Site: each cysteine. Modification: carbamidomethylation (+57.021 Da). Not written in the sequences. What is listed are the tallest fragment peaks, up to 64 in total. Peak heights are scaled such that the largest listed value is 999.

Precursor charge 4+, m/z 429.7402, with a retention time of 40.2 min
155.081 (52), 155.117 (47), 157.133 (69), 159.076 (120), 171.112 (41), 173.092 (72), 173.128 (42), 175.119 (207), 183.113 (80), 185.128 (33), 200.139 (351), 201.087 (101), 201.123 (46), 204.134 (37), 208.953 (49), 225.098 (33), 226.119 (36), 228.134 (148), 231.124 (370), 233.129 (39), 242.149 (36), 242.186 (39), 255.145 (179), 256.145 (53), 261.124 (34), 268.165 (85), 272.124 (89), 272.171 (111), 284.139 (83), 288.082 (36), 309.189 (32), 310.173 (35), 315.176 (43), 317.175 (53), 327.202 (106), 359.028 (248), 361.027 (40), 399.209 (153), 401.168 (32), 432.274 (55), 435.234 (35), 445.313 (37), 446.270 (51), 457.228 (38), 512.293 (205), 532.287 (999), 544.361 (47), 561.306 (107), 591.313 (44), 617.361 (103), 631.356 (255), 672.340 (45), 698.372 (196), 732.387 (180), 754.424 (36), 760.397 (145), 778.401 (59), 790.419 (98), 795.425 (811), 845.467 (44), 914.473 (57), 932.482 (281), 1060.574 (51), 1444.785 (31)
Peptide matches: {"ISAAEALKHPWISHR": "99%"}
PTMs: none
Elemental formula: C78H122N24O20
Theoretical neutral mass: 1714.9267 Da
Mass error: +2.9 ppm
Bonds covered: 9 of 14
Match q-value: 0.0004
Neutral mass: 1714.932 Da
Order taken from the database: I1-S2, A4-L7, S13-H14
Interpreted peaks:
173.13,a2
175.12,y1
183.11,b2-H2O
201.12,b2
272.12,int AAE
399.21,y3
512.29,y4
698.37,y5
778.40,y6-NH3
795.43,y6
914.47,y7-H2O
932.48,y7
1060.57,y8
1444.79,y12

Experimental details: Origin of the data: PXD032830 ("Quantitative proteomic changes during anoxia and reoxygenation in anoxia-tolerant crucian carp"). Sample conditions: organism: Carassius carassius. Proteolysis: trypsin. What were the spectra measured on? Q Exactive.